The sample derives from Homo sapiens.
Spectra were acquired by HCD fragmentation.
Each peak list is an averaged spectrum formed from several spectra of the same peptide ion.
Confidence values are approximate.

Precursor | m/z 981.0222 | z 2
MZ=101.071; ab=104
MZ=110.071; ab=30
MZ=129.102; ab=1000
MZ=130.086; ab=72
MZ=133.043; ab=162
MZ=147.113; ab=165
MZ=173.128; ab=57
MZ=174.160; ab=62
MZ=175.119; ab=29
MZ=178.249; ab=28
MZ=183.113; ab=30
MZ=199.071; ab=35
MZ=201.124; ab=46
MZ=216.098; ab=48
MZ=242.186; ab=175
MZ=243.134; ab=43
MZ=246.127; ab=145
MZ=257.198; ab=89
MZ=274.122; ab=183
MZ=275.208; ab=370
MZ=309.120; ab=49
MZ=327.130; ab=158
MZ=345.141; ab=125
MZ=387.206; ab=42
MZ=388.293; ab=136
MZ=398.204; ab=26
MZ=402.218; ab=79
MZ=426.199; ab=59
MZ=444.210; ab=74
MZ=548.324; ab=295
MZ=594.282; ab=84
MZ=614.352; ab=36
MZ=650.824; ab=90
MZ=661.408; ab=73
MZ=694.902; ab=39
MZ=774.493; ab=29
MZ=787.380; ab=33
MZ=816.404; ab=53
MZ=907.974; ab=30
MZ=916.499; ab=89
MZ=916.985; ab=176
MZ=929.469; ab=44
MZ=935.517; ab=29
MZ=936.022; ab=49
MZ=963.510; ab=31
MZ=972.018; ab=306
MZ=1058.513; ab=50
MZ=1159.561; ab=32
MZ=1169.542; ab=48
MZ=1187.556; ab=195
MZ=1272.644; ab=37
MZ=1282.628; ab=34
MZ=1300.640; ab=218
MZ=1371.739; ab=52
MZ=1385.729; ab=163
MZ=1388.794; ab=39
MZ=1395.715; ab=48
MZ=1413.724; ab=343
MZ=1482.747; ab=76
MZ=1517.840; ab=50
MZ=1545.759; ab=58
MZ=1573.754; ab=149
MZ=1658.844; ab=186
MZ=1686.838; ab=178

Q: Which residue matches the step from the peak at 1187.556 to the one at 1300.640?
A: Delta = 113.084; match: leucine or isoleucine (L/I) (residue mass 113.084).

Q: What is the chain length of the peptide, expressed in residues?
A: 16 amino acid residues.

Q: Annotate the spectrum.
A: 129.102 -> y1-H2O, 275.208 -> y2, 1413.724 -> b12, 972.018 -> precursor-H2O^2, 548.324 -> y4, 1300.640 -> b11, 1187.556 -> b10, 1658.844 -> a14, 274.122 -> internal IC(cam), 1686.838 -> b14, 916.985 -> y15^2 isotope, 242.186 -> internal LK, 147.113 -> y1, 1385.729 -> a12, 133.043 -> Imm-C(cam), 327.130 -> b3-H2O, 1573.754 -> b13, 246.127 -> internal IC(cam)-CO, 388.293 -> y3, 345.141 -> b3, 101.071 -> Imm-Q, 650.824 -> b11^2, 257.198 -> y2-H2O, 916.499 -> y15^2, 594.282 -> b10^2, 402.218 -> internal C(cam)LK, 444.210 -> b4, 661.408 -> y5, 130.086 -> y1-NH3, 426.199 -> b4-H2O, 1545.759 -> a13, 173.128 -> internal SL-CO, 1058.513 -> b9, 1517.840 -> y12, 1169.542 -> b10-H2O, 216.098 -> internal SQ, 1395.715 -> b12-H2O, 201.124 -> internal SL, 929.469 -> b8, 243.134 -> internal EL, 387.206 -> internal LIC(cam), 1388.794 -> y11, 694.902 -> y11^2, 1272.644 -> a11, 199.071 -> b2-H2O, 1282.628 -> b11-H2O, 787.380 -> b13^2, 1159.561 -> a10, 183.113 -> internal SL-H2O, 907.974 -> b15^2, 774.493 -> y6

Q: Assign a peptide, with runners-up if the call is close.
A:
1) ESQVESLREELIC(cam)LKK (firm, 99%)

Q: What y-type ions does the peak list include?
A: y1, y2, y3, y4, y5, y6, y11, y12 and y15.